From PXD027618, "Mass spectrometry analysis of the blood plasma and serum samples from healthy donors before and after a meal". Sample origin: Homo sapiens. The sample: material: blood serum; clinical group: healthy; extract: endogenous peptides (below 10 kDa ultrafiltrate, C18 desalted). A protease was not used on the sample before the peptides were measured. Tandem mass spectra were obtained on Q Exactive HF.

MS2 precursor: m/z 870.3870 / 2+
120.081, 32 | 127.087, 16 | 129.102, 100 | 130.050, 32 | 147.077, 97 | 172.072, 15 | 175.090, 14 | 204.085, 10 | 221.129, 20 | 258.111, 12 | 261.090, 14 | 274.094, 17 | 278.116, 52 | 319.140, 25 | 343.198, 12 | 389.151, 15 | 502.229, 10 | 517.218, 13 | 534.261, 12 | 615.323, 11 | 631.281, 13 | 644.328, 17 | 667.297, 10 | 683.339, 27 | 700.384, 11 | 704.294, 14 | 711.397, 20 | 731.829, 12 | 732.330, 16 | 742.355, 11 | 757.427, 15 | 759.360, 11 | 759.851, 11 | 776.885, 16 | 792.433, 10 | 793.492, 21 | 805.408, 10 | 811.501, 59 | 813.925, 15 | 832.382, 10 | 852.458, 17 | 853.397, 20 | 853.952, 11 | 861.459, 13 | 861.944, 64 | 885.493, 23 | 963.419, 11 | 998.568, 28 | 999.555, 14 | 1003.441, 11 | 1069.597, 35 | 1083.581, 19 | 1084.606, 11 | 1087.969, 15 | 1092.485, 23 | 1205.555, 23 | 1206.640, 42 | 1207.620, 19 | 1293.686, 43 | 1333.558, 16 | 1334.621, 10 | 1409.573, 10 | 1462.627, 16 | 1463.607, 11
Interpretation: AMKDEEKMEIQEMQ
ID confidence: 0.90
Lower-ranked matches: AMKDEEKMELQEMQ (confidence 0.10)
These differ only by I and L, which have the same mass.
Elemental formula: C70H118N18O27S3
Theoretical neutral mass: 1738.7576 Da
Error: +1.1 ppm
Explained peaks under the best match: y1 +Q = 147.077, y2 +M = 278.116, y11 = 1409.573, b6 = 704.294, b7 +K = 832.382, b8 +M = 963.419, b9 +E = 1092.485, b10 +I = 1205.555, b11^2+ +Q = 667.297, b12 +E = 1462.627, b12^2+ = 731.829, y1-17 = 130.050, y2-17 = 261.090, y3-18 = 389.151, y5-17 = 631.281, a2 = 175.090, internal-MEIQ = 502.229, b12^2+ iso1 = 732.330